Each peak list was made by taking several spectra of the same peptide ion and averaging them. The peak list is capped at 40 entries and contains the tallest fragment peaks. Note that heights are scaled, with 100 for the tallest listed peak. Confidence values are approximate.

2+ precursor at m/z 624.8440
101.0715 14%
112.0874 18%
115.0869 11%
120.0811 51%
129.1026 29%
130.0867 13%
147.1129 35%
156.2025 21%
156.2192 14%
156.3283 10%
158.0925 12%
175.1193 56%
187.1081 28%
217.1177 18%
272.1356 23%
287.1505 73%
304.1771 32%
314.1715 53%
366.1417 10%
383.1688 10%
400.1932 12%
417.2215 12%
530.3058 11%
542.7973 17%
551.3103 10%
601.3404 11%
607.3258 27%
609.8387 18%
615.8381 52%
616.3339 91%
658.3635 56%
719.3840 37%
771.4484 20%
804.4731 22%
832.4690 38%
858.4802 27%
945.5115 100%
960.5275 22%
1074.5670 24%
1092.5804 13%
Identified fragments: immonium Q (101.0715), immonium R-NH3 (112.0874), immonium F (120.0811), y1-NH3 (158.0925), y1 (175.1193), y2-NH3 (272.1356), b2-NH3 (287.1505), b2 (304.1771), y3-NH3 (400.1932), y3 (417.2215), y4 (530.3058), y10-NH3++ (542.7973), y10++ (551.3103), y5 (601.3404), p-H2O++ (615.8381), p-NH3++ (616.3339), y6 (658.3635), b7 (719.3840), y7 (771.4484), a8 (804.4731), b8 (832.4690), y8 (858.4802), y9 (945.5115), b9 (960.5275), b10 (1074.5670)
Candidates:
1. FRSSLGAIQNR | 99%
Modifications: none | Theoretical neutral mass: 1247.6735 Da | Backbone bonds with an ion: 10 of 10 | Residues the ladder does not order: none

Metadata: The sample under study is from Escherichia coli. Peptides were fragmented with HCD.